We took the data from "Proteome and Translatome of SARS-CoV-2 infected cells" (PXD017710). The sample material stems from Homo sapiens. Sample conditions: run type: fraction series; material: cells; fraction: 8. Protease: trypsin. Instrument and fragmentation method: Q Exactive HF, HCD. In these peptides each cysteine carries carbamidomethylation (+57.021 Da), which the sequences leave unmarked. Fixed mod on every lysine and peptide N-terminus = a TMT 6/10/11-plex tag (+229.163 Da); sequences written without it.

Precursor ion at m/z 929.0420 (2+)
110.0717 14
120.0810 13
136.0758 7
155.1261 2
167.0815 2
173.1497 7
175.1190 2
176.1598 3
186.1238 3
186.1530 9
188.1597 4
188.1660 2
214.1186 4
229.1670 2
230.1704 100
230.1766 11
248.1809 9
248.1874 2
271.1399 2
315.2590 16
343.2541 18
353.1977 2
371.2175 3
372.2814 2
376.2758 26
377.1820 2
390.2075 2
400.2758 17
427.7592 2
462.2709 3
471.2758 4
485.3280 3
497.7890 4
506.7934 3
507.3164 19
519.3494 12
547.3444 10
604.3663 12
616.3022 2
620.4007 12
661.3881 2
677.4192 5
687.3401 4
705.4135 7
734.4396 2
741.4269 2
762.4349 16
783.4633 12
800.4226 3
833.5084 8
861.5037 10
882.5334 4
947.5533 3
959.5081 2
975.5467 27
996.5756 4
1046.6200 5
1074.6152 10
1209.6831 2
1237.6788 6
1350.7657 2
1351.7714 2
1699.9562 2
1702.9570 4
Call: LGFGTGVNVYLMK (confident, 99%)
Bond coverage: 12 of 12; Protein: Lymphokine-activated killer T-cell-originated protein kinase (PBK, Q96KB5); Protein's organism: Homo sapiens; Observed mass: 1856.069 Da
Fragment ions: {"376.2758": "y1", "507.3164": "y2", "620.4007": "y3", "783.4633": "y4", "882.5334": "y5", "996.5756": "y6", "343.2541": "b1", "400.2758": "b2", "547.3444": "b3", "604.3663": "b4", "705.4135": "b5", "762.4349": "b6", "861.5037": "b7", "975.5467": "b8", "1074.6152": "b9", "1237.6788": "b10", "1350.7657": "b11", "315.2590": "a1", "372.2814": "a2", "519.3494": "a3", "677.4192": "a5", "734.4396": "a6", "833.5084": "a7", "947.5533": "a8", "1046.6200": "a9", "1209.6831": "a10", "186.1238": "VN-28 internal", "214.1186": "VN internal", "271.1399": "GVN internal", "377.1820": "NVY internal", "120.0810": "immonium F", "136.0758": "immonium Y", "230.1704": "cleaved tag", "1351.7714": "b11 M+1"}